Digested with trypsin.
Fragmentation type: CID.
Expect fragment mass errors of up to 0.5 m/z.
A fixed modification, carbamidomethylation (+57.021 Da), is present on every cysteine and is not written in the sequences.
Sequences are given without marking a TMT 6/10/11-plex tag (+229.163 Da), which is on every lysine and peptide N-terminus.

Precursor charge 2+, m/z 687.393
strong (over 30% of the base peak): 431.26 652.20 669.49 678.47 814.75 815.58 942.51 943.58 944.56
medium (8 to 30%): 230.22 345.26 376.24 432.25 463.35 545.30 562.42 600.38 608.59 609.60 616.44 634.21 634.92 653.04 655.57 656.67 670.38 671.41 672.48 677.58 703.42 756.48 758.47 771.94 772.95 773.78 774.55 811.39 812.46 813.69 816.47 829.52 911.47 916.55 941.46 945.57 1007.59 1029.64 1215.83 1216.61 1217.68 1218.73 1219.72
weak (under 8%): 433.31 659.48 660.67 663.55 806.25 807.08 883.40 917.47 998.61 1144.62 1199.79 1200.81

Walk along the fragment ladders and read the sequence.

Given a precursor m/z of 687.393 and a charge of 2+, the neutral mass equals 1372.771 Da.

y series, reading in from the C-terminus, initial value water plus a proton (19.018):
y1 376.24: +357.22 = K(+229.16)
y2 463.35: +87.11 = S
y3 600.38: +137.03 = H
y4 671.41: +71.03 = A
y5 758.47: +87.06 = S
y6 829.52: +71.05 = A
y7 916.55: +87.03 = S
y8 1029.64: +113.09 = L/I
Taking the last y ion from MH+ leaves 344.14 = D with the terminal +229.16

b ions, from the N-terminus, starting at a proton (1.007):
b1 345.26: +344.25 = D with the terminal +229.16
b3 545.30: +200.04 = a gap, perhaps A + E, or L/I + S, or T + V
b4 616.44: +71.14 = A
b5 703.42: +86.98 = S
b6 774.55: +71.13 = A
b7 911.47: +136.92 = H
b8 998.61: +87.14 = S
Whole peptide (MH+, less water) minus the last b ion: 357.16 = K(+229.16)

The peptide comes out as DLSASAHSK, calculated mass 1372.772 Da. The mass differences alone cannot distinguish L from I.

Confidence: 0.99
Ions assigned: 345.26 = b1 | 376.24 = y1 | 463.35 = y2 | 545.30 = b3 | 600.38 = y3 | 616.44 = b4 | 671.41 = y4 | 678.47 = p-H2O^2+ | 703.42 = b5 | 756.48 = b6-H2O | 758.47 = y5 | 774.55 = b6 | 829.52 = y6 | 911.47 = b7 | 916.55 = y7 | 917.47 = y7 isotope | 998.61 = b8 | 1029.64 = y8